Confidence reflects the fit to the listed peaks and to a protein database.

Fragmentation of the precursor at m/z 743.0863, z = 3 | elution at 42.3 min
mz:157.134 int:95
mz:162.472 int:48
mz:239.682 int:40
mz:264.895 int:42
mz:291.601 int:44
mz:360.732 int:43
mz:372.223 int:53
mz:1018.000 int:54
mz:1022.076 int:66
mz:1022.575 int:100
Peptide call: AIGSTIERPPPQLLGPVEPQK
Confidence: 60%
Precursor neutral mass: 2226.237 Da
Fragment matches: a2 = 157.13, y3 = 372.22, y19^2 = 1022.08, b10 = 1022.58

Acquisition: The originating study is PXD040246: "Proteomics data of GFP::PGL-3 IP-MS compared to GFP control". Sample species: Caenorhabditis elegans. Conditions of this sample: material: embryos; treatment: heat stress (26 °C); extract: GFP-Trap immunoprecipitation. Peptides were generated by digestion with trypsin. Recorded with HCD fragmentation (instrument: Orbitrap Exploris 480).